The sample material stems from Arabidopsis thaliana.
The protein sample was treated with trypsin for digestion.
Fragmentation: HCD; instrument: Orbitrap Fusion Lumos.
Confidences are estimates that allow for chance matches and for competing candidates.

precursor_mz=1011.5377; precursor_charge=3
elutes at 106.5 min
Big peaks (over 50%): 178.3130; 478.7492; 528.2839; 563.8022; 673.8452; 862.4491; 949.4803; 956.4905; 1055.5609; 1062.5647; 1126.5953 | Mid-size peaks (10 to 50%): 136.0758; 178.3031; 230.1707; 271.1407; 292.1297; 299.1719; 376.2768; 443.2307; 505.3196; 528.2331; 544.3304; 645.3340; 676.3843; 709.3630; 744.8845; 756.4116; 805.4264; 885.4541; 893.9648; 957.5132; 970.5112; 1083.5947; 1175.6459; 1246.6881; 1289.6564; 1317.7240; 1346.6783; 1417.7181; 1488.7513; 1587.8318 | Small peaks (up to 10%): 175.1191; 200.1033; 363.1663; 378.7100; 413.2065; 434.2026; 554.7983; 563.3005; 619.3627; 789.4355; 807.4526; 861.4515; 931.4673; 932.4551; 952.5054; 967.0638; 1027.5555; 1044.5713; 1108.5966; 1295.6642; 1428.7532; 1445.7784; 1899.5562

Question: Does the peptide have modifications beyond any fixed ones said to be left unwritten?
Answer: Yes, record a TMT 6/10/11-plex tag on the N-terminus and a TMT 6/10/11-plex tag on K26.

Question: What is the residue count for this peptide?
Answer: It contains 26 residues.

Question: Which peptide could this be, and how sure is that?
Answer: (+229.16)-SINPDEAVAYGAAVQAAILSGEGNEK(+229.16) (99%)

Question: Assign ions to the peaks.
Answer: y1 = 376.2768, y2 = 505.3196, y3 = 619.3627, y4 = 676.3843, y5 = 805.4264, y6 = 862.4491, y7 = 949.4803, y8 = 1062.5647, y9 = 1175.6459, y10 = 1246.6881, y11 = 1317.7240, y12 = 1445.7784, b3 = 544.3304, b5 = 756.4116, b6 = 885.4541, b7 = 956.4905, b8 = 1055.5609, b9 = 1126.5953, b10 = 1289.6564, b11 = 1346.6783, b12 = 1417.7181, b13 = 1488.7513, b14 = 1587.8318, y7-H2O = 931.4673, y7-NH3 = 932.4551, y12-NH3 = 1428.7532, internal QA = 200.1033, internal QAA = 271.1407, internal AYG = 292.1297, internal AVQ = 299.1719, internal AYGA = 363.1663, Imm-Y = 136.0758, intact tag = 230.1707

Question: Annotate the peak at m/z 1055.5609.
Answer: At m/z 1055.5609: b8, corresponding to the first 8 residues (SINPDEAV), charge 1+.